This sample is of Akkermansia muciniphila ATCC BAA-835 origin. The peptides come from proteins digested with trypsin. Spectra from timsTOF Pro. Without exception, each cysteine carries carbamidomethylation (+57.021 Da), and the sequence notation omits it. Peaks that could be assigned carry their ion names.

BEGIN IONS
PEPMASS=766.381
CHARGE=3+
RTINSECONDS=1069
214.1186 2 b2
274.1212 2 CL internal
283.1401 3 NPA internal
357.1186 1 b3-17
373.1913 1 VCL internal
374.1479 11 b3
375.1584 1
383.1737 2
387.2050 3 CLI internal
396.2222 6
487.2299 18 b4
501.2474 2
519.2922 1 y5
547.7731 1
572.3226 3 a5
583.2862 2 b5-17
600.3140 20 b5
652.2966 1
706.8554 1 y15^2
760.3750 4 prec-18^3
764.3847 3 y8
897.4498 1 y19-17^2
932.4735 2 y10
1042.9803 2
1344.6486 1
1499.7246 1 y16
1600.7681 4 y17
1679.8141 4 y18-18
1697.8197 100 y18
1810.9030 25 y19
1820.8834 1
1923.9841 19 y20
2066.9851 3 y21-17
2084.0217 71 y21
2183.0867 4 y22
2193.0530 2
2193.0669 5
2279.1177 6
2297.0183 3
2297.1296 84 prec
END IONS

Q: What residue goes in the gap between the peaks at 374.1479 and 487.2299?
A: Delta = 113.0820; match: leucine or isoleucine (L/I) (residue mass 113.0841).

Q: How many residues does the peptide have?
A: 23 residues in total.

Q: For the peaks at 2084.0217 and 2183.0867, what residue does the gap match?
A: Subtraction gives 99.0650, which matches the residue mass of valine (V) (99.0684).

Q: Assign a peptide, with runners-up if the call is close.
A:
  NVCLIPTSAHGTNPASSAMAGLK (prob. 99%)

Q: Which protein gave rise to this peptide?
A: Glycine dehydrogenase (decarboxylating) (gcvP, B2UNH4), residues 584 to 606.